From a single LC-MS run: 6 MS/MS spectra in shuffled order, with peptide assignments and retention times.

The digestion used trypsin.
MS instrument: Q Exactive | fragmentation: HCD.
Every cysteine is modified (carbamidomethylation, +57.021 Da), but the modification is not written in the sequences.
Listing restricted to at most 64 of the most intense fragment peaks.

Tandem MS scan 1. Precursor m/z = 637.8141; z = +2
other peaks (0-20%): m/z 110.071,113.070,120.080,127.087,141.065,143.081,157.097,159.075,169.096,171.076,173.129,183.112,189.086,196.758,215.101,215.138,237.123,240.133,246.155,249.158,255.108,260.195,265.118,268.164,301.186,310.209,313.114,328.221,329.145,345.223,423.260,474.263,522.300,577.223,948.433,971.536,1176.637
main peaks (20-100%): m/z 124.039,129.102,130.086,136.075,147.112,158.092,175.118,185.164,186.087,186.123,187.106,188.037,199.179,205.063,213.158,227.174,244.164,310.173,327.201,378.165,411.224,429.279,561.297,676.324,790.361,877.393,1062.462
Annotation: {"185.164": "a2", "561.297": "y5", "877.393": "y8", "158.092": "y1-NH3", "213.158": "b2", "310.173": "b3-NH3", "175.118": "y1", "676.324": "y6", "790.361": "y7", "327.201": "b3", "948.433": "y9", "246.155": "y2", "345.223": "y3", "474.263": "y4"}
Matches:
- LVNASNN(+0.98)SEVAR (almost certain)
RT (min): 23.0

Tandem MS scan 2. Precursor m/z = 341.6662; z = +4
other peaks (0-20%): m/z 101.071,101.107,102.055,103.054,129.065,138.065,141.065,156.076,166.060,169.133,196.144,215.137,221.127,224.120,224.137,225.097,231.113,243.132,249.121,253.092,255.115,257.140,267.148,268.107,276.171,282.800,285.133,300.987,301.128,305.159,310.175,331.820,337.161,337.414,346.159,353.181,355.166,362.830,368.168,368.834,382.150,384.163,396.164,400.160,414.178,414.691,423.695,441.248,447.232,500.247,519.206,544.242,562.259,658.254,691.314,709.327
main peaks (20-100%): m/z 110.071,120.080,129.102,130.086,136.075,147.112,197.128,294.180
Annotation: {"120.080": "imm(F)", "110.071": "imm(H)", "147.112": "y1", "129.102": "y1-H2O", "130.086": "y1-NH3", "136.075": "imm(Y)", "310.175": "y2", "102.055": "imm(E)", "215.137": "IE-CO internal", "224.120": "y3^2", "285.133": "FH internal", "400.160": "HFN(+0.98) internal", "396.164": "EFH-H2O internal", "301.128": "HY internal", "282.800": "y6^3", "353.181": "b3-H2O", "224.137": "b2-H2O", "225.097": "N(+0.98)H-CO internal", "562.259": "y4", "447.232": "y3", "423.695": "y6^2", "257.140": "FH-CO internal", "253.092": "N(+0.98)H internal", "709.327": "y5", "337.161": "precursor-H2O^4", "500.247": "b4-H2O", "337.414": "precursor-H2O^4+i", "414.178": "EFH internal", "355.166": "y5^2", "101.107": "imm(K)", "101.071": "a1", "243.132": "IE internal", "331.820": "y7^3"}
Matches:
- QIEFHFN(+0.98)HYK (almost certain)
RT (min): 66.6

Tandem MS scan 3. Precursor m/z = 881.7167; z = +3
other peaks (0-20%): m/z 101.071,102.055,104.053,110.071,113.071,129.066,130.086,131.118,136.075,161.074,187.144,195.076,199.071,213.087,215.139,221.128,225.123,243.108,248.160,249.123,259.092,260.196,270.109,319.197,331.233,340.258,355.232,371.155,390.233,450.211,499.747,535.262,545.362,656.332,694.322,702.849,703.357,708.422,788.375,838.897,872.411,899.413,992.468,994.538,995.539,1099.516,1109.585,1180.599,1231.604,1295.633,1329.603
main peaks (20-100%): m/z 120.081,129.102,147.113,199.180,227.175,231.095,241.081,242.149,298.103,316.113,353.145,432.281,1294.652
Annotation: {"120.081": "imm(F)", "241.081": "b2-H2O", "298.103": "b3-H2O", "147.113": "y1", "316.113": "b3", "231.095": "a2", "129.102": "y1-H2O", "130.086": "y1-NH3", "656.332": "y6", "872.411": "y8", "390.233": "y4", "110.071": "imm(H)", "1329.603": "y12", "102.055": "a1", "248.160": "y2", "104.053": "imm(M)", "1099.516": "y10", "259.092": "b2", "319.197": "y3", "838.897": "y15^2", "788.375": "y14^2"}
Matches:
- EEGMNGSDFTFVETNLTDHEAATK (almost certain)
RT (min): 111.3

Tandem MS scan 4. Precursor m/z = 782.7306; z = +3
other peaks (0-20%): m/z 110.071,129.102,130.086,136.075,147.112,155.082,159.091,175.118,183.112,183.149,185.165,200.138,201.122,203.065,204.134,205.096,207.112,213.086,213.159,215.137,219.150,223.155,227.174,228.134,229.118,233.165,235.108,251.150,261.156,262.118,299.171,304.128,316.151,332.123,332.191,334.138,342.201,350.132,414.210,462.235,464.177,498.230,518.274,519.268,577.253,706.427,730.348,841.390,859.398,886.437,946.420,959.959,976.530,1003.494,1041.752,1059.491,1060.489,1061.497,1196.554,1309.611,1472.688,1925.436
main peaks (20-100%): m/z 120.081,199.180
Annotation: {"199.180": "a2", "120.081": "imm(F)", "261.156": "y3", "227.174": "b2", "110.071": "imm(H)", "730.348": "y7", "136.075": "imm(Y)", "946.420": "y9", "129.102": "y1-H2O", "518.274": "y5", "159.091": "imm(W)", "332.191": "y4", "147.112": "y1", "251.150": "LH internal", "1060.489": "y19^2", "342.201": "b3", "262.118": "FN internal", "1059.491": "y10", "204.134": "y2", "1196.554": "y11", "332.123": "DSF-H2O internal", "228.134": "NL internal", "223.155": "LH-CO internal", "130.086": "y1-NH3", "201.122": "IS internal", "235.108": "SF internal", "207.112": "SF-CO internal", "183.112": "IS-H2O internal", "299.171": "NLA internal", "859.398": "y8", "462.235": "SFNL internal", "1472.688": "y13", "414.210": "YLH internal", "203.065": "DS internal", "229.118": "ID internal", "464.177": "DSFN internal", "213.086": "PD internal", "316.151": "IDS internal", "350.132": "DSF internal", "200.138": "NL-CO internal", "841.390": "y8-H2O"}
Matches:
- LIDSFNLAYLHISEPDWAGGK (almost certain)
RT (min): 143.5

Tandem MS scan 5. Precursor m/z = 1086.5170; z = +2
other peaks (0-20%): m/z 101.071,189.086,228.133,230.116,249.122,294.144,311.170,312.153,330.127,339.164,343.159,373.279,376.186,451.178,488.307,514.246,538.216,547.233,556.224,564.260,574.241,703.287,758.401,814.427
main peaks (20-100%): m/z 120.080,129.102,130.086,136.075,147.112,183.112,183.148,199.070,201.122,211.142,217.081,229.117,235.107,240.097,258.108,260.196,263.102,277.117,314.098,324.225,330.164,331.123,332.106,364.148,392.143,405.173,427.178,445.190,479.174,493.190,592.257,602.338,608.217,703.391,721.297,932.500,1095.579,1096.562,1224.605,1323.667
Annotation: {"229.117": "b2", "120.080": "imm(F)", "1224.605": "y10", "277.117": "FE internal", "932.500": "y8", "217.081": "DT internal", "147.112": "y1", "332.106": "DTD internal", "445.190": "b4", "314.098": "DTD-H2O internal", "703.391": "y6", "260.196": "y2", "427.178": "b4-H2O", "235.107": "DF-CO internal", "201.122": "a2", "263.102": "DF internal", "405.173": "FEQ internal", "1323.667": "y11", "364.148": "TDF internal", "136.075": "imm(Y)", "130.086": "y1-NH3", "331.123": "TND internal", "129.102": "y1-H2O", "479.174": "DTDF internal", "592.257": "b5", "392.143": "DFE internal", "199.070": "DT-H2O internal", "258.108": "EQ internal", "240.097": "EQ-H2O internal", "330.164": "b3", "721.297": "b6", "493.190": "TDFE internal", "564.260": "a5", "249.122": "FE-CO internal", "101.071": "imm(Q)", "343.159": "NDL internal", "814.427": "y7-NH3", "373.279": "y3", "488.307": "y4", "703.287": "b6-H2O", "228.133": "QV internal", "574.241": "b5-H2O", "312.153": "b3-H2O", "189.086": "DT-CO internal"}
Matches:
- LDTDFEQVEYTQTNDLLK (almost certain)
RT (min): 118.7

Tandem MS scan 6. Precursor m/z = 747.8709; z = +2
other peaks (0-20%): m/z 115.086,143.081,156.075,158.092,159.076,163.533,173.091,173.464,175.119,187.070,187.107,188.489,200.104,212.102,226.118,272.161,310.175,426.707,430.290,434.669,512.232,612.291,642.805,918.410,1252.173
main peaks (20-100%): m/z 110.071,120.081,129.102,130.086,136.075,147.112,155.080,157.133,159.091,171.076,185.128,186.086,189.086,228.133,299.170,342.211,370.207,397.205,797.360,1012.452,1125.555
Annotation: {"299.170": "b3", "797.360": "y7", "370.207": "b4", "157.133": "a2", "129.102": "y1-H2O", "185.128": "b2", "397.205": "y3", "130.086": "y1-NH3", "1012.452": "y9", "186.086": "NA internal", "147.112": "y1", "342.211": "a4", "136.075": "imm(Y)", "228.133": "LN internal", "189.086": "ST internal", "171.076": "ST-H2O internal", "158.092": "NA-CO internal", "512.232": "y4", "310.175": "y2", "212.102": "NP internal"}
Matches:
- ALNAITNPSTN(+0.98)SYK (almost certain)
RT (min): 55.3